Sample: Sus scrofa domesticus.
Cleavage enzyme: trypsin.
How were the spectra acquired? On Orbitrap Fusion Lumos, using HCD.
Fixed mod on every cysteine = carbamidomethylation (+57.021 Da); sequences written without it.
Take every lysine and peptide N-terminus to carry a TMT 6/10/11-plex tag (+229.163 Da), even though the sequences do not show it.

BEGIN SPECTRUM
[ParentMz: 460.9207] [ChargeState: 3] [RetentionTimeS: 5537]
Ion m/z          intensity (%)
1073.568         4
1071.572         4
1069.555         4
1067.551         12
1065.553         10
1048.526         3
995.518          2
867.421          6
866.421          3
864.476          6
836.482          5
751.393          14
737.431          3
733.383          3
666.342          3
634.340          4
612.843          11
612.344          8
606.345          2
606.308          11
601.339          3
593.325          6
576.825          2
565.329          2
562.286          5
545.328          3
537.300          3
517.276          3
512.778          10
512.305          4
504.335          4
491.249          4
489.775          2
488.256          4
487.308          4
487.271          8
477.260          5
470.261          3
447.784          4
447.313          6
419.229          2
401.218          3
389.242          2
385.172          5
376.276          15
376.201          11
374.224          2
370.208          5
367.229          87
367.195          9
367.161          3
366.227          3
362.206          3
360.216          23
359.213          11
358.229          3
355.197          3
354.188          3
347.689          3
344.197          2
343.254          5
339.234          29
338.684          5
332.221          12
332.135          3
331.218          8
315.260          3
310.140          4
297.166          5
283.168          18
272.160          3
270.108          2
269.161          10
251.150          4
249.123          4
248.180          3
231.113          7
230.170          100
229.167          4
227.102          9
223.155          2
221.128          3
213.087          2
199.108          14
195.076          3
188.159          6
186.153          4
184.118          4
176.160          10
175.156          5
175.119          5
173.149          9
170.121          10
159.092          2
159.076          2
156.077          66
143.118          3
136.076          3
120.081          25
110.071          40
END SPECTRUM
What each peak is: y1 +H = 156.08; y2 +L = 269.16; y3 +T = 370.21; y4 +F = 517.28; y6++ +GL = 344.20; b1 +H = 367.23; b1++ = 184.12; b3 +PE = 593.33; b3++ = 297.17; b4++ +T = 347.69; b5 +G = 751.39; b5++ = 376.20; b6 +L = 864.48; y2-H2O = 251.15; b4-H2O++ = 338.68; b5-H2O = 733.38; b5-H2O++ = 367.20; a1 = 339.23; a3 = 565.33; a6 = 836.48; internal TG = 159.08; internal PE-CO = 199.11; internal FT-CO = 221.13; internal PE = 227.10; internal FT-H2O = 231.11; internal FT = 249.12; internal TGL = 272.16; internal LFT = 362.21; internal PETG = 385.17; internal TGLF = 419.23; imm(H) = 110.07; imm(F) = 120.08; whole tag = 230.17
ID: HPETGLFTLH
Est. probability: 0.99
PTMs: only the fixed ones | Formula: C61[13C]4H98N15[15N]O17 | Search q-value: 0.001 | Measured neutral mass: 1379.740 Da | Termini: one end was not made by the enzyme | Order taken from the database: P2-E3